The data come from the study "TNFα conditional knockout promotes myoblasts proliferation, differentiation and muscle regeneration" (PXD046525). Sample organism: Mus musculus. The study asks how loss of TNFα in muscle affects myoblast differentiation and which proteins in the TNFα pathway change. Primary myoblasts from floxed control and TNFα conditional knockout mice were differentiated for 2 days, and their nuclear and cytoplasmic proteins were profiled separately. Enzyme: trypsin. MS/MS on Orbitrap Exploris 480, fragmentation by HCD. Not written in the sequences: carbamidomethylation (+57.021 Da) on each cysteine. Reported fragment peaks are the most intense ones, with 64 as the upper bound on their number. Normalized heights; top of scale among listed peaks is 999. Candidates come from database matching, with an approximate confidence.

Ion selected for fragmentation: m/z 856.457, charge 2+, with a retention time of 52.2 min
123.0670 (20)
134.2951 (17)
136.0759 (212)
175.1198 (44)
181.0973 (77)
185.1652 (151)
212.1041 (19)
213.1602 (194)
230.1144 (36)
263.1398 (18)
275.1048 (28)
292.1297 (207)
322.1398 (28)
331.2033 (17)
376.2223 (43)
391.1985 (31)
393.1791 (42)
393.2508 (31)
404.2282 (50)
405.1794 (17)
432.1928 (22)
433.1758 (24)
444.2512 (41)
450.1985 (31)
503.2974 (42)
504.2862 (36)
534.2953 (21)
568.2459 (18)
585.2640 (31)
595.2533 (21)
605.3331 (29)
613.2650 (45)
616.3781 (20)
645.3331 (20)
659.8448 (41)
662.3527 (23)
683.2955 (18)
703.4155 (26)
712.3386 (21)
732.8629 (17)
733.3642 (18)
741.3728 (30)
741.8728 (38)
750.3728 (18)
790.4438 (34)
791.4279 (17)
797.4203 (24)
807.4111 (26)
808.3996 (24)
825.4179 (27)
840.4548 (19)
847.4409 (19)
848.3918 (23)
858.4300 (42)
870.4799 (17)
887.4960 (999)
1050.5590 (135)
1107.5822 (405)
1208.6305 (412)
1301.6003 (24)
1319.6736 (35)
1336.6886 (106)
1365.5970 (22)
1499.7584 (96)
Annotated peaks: 887.4960 y9; 1208.6305 y12; 1107.5822 y11; 136.0759 Imm-Y; 292.1297 int YQ; 213.1602 b2; 185.1652 a2; 1050.5590 y10; 1336.6886 y13; 1499.7584 y14; 404.2282 y4; 175.1198 y1; 376.2223 b3; 503.2974 y5; 393.1791 int YQT; 444.2512 y9^2+; 659.8448 y13-H2O^2+; 741.8728 y14-NH3^2+; 504.2862 b4; 230.1144 int QT; 1319.6736 y13-NH3; 790.4438 y8; 391.1985 int VYQ; 450.1985 int YQTG; 741.3728 y14-H2O^2+; 605.3331 b5; 322.1398 int TGY; 825.4179 b7; 703.4155 y7; 807.4111 b7-H2O; 808.3996 b7-NH3; 797.4203 a7; 662.3527 b6; 616.3781 y6; 645.3331 b6-NH3; 212.1041 int QT-H2O; 847.4409 prec-H2O^2+; 263.1398 int VY; 750.3728 y14^2+; 870.4799 y9-NH3; 405.1794 int GYPS
Potential peptides:
  IVYQTGYPSSIVSAAR (confident)
Elemental formula: C77H122N20O24
Calculated mass: 1710.8941 Da
Matched intensity: 87%
Cleavages seen: 12 of 15
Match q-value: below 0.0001
Protein match: Superkiller complex protein 3 (Skic3, F8VPK0)
Residues: 1507-1522